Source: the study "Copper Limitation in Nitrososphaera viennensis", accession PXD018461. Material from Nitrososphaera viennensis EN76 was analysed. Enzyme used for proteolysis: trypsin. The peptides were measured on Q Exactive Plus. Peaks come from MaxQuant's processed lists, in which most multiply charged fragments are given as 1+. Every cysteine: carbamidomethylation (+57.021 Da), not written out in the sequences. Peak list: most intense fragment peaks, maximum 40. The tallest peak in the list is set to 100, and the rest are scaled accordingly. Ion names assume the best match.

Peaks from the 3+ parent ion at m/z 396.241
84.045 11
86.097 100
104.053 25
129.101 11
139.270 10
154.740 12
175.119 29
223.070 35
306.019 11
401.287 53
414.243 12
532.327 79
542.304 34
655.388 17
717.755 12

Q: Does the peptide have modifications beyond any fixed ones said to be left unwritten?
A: No, there is none to report.

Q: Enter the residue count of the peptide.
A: It contains 10 residues.

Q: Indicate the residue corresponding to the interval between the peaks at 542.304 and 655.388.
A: Gap 113.084: leucine or isoleucine (L/I), residue mass 113.084.

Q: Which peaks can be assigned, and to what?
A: {"y1 +R": 175.12, "y3 +LI": 401.29, "y4 +M": 532.33, "b4": 414.24, "b5 +Q": 542.30, "b6 +L": 655.39, "imm Q-NH3": 84.05, "imm L/I": 86.10, "imm M": 104.05}

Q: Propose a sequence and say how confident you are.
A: VRASQLMLIR
Probability: 99%

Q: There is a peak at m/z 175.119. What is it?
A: The peak at m/z 175.119 is y1: the last residue (R), charge 1+.

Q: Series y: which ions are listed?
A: y1, y3 and y4.

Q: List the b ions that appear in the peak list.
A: b4, b5 and b6.

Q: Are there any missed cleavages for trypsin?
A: n = 1; after R2.